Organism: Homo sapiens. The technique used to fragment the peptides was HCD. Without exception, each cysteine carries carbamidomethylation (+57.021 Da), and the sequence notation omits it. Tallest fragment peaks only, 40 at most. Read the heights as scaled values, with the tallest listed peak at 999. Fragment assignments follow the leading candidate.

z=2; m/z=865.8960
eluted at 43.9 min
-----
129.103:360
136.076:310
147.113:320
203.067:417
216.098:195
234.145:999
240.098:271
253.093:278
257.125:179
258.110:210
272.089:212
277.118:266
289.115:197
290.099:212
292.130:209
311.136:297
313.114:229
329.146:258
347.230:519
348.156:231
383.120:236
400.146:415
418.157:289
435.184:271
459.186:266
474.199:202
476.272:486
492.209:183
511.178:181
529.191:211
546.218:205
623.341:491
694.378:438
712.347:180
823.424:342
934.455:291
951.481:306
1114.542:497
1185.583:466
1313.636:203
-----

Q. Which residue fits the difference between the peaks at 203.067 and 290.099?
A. The two peaks differ by 87.032; this matches serine (S), residue mass 87.032.

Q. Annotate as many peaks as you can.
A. 147.113: y1 +K; 234.145: y2 +S; 347.230: y3 +I; 476.272: y4 +E; 623.341: y5 +F; 694.378: y6 +A; 823.424: y7 +E; 951.481: y8 +Q; 1114.542: y9 +Y; 1185.583: y10 +A; 1313.636: y11 +Q; 203.067: b2 +SN(+0.98); 290.099: b3 +S; 418.157: b4 +Q; 546.218: b5 +Q; 129.103: y1-18; 934.455: y8-17; 712.347: y12-18^2; 272.089: b3-18; 400.146: b4-18; 529.191: b5-17; 216.098: internal-SQ; 240.098: internal-QE-18; 257.125: internal-QQ; 258.110: internal-QE; 277.118: internal-FE; 292.130: internal-YQ; 311.136: internal-QEA-18; 329.146: internal-QEA; 348.156: internal-EAF; 459.186: internal-N(+0.98)SQQ; 492.209: internal-AYQE; 136.076: immonium Y

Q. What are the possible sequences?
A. SN(+0.98)SQQAYQEAFEISK [high]

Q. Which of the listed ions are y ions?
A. y1, y2, y3, y4, y5, y6, y7, y8, y9, y10 and y11.